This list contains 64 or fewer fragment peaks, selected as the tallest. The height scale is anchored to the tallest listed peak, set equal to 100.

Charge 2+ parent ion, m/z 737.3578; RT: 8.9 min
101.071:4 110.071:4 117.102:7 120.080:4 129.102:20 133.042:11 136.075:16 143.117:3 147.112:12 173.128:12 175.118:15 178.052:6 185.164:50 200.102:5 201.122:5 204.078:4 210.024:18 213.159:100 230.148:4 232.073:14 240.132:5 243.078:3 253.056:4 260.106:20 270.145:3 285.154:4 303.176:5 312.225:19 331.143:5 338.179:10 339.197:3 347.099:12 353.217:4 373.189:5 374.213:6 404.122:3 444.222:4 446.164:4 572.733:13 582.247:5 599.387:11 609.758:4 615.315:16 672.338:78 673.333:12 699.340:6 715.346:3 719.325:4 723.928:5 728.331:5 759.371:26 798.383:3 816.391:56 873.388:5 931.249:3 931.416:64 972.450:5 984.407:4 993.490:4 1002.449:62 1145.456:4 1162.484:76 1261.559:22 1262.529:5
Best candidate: none found
Observed mass: 1472.701 Da

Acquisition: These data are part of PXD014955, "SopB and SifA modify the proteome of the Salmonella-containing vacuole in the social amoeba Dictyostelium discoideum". Organisms in this study: Dictyostelium discoideum and Salmonella enterica subsp. enterica serovar Typhimurium str. 14028S. The digest was prepared with trypsin. The instrument in this experiment was Q Exactive; ions were fragmented by HCD.